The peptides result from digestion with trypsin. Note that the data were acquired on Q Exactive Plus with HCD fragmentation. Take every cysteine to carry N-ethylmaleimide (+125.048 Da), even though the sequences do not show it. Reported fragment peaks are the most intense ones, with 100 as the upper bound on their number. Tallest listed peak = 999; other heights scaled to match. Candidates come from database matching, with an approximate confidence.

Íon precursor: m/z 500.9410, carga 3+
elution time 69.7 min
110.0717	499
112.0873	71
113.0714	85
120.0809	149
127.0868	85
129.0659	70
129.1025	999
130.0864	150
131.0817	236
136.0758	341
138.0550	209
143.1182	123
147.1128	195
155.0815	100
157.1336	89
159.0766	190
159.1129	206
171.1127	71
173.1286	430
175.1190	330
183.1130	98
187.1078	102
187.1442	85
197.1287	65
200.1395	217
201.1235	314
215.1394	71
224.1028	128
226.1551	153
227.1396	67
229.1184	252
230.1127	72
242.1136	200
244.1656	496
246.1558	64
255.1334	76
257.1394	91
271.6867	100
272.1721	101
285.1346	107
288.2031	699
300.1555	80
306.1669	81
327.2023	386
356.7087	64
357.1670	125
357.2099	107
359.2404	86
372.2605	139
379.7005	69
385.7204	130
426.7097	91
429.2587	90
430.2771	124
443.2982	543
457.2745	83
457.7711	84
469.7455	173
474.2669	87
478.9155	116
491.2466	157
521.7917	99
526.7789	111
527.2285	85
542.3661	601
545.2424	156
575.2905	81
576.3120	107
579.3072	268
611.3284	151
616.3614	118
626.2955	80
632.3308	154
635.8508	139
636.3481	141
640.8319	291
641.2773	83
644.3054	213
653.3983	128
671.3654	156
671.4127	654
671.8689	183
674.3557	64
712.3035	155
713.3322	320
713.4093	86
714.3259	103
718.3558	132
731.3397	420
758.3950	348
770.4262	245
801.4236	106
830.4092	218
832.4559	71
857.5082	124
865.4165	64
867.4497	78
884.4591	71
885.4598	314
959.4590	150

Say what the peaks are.
147.1128 = y_1, 244.1656 = y_2, 372.2605 = y_3, 443.2982 = y_4, 542.3661 = y_5, 271.6867 = y_5²⁺, 671.4127 = y_6, 857.5082 = y_8, 429.2587 = y_8²⁺, 545.2424 = b_4, 644.3054 = b_5, 731.3397 = b_6, 830.4092 = b_7, 959.4590 = b_8, 129.1025 = y_1-H2O, 130.0864 = y_1-NH3, 226.1551 = y_2-H2O, 227.1396 = y_2-NH3, 653.3983 = y_6-H2O, 327.2023 = y_6-H2O²⁺, 527.2285 = b_4-H2O, 626.2955 = b_5-H2O, 713.3322 = b_6-H2O, 357.1670 = b_6-H2O²⁺, 300.1555 = internal-EVA

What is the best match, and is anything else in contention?
KCSTVSVEVAKPK
Estimated probability: 0.99

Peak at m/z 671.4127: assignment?
The ion y_6 accounts for m/z 671.4127: the last 6 residues (EVAKPK), charge 1+.

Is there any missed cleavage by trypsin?
1; cleavage was missed after K1.